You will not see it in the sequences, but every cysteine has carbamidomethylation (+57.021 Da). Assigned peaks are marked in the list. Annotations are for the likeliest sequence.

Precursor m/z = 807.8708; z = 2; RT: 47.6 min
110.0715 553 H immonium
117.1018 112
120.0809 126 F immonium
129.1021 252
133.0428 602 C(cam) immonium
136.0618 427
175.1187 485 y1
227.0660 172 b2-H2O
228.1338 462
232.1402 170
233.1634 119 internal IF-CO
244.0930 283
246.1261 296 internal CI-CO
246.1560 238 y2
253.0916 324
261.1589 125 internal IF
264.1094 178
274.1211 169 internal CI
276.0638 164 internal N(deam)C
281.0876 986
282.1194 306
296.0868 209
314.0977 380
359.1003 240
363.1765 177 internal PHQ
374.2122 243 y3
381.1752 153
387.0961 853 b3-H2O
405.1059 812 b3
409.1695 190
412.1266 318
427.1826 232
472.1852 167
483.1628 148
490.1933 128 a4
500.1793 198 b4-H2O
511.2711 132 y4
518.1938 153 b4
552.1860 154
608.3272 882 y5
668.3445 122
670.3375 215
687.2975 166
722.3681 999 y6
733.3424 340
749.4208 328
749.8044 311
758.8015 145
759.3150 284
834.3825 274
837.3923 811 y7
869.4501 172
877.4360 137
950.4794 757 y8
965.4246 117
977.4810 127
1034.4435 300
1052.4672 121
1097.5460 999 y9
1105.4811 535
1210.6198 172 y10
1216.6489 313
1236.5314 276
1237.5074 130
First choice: EN(deam)CIFLDNPHQAR (fairly confident, 95%)
Modified residues: deamidation on N2; Elemental formula: C68H103N21O23S; Share of listed intensity explained: 51%; Cleavages seen: 10 of 12; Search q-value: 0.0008; Order taken from the database: E1-C3

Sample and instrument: The protein sample was treated with trypsin for digestion. Acquisition details: instrument Q Exactive HF, fragmentation HCD.